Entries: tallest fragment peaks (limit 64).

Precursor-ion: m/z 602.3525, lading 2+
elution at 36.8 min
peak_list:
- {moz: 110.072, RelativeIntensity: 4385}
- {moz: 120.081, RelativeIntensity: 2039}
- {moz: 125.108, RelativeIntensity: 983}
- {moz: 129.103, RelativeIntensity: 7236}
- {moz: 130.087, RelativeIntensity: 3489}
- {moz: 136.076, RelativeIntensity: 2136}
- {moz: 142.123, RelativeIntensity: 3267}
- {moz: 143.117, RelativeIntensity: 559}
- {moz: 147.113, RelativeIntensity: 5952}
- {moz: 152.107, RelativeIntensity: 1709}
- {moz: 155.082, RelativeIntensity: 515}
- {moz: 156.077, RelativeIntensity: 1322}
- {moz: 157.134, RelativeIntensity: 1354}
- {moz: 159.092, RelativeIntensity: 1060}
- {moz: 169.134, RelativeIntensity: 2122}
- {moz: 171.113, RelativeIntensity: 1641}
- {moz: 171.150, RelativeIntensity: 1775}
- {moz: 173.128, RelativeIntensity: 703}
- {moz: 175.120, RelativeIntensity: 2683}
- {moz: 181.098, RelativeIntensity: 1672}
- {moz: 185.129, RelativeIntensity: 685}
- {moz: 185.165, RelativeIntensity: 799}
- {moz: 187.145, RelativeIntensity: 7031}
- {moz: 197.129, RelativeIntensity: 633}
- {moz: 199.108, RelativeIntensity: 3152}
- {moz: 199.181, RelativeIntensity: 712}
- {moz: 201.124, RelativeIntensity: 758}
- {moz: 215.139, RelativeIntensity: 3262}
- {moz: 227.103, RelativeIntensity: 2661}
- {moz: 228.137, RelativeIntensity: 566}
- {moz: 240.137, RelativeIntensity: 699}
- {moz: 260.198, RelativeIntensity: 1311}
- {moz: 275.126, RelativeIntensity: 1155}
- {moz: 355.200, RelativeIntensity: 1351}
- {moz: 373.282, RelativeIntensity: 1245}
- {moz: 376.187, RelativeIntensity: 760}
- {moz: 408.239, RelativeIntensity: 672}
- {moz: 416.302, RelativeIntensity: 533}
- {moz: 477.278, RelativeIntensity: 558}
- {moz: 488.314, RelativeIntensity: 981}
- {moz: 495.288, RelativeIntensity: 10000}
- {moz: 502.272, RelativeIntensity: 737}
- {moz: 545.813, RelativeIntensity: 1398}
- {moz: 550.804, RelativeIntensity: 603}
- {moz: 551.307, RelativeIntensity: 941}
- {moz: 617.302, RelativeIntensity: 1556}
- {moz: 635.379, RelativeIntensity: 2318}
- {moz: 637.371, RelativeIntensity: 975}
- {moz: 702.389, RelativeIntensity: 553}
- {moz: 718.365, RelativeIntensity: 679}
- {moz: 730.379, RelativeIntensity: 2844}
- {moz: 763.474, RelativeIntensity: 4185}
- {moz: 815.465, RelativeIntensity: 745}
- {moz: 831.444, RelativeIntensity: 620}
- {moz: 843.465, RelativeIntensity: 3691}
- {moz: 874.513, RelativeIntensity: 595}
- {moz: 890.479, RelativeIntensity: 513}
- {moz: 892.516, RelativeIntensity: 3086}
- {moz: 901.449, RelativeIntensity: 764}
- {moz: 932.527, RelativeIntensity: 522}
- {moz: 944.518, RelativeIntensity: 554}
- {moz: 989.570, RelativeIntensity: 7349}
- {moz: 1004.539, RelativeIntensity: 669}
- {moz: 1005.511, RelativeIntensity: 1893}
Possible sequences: {"LTPEKFDLLK": "99%"}
Formula: C57H94N12O16; Monoisotopic mass: 1202.6911 Da; Error: -0.5 ppm; Residues the ladder does not order: none
Peak assignments:
- 120.081: imm F
- 129.103: y(1)-H2O
- 130.087: y(1)-NH3
- 147.113: y(1)
- 171.113: int(TP-CO)
- 181.098: int(TP-H2O)
- 187.145: a(2)
- 197.129: b(2)-H2O
- 199.108: int(TP)
- 215.139: b(2)
- 227.103: int(PE)
- 260.198: y(2)
- 355.200: int(PEK)
- 373.282: y(3)
- 376.187: int(FDL)
- 488.314: y(4)
- 495.288: y(8)++
- 545.813: y(9)++
- 635.379: y(5)
- 730.379: int(PEKFDL)
- 763.474: y(6)
- 874.513: y(7)-H2O
- 892.516: y(7)
- 944.518: b(8)
- 989.570: y(8)

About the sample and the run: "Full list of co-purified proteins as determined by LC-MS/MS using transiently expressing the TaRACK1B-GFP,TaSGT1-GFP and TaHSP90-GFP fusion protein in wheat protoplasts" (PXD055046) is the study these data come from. The sample was taken from Triticum aestivum. Conditions of this sample: material: protoplasts; genotype: transient expression of TaSGT1-GFP; treatment: bait TaSGT1-GFP; time: 16 h after transfection; extract: immunoprecipitation eluate. Proteins were subjected to digestion with trypsin. Tandem mass spectra were obtained by HCD.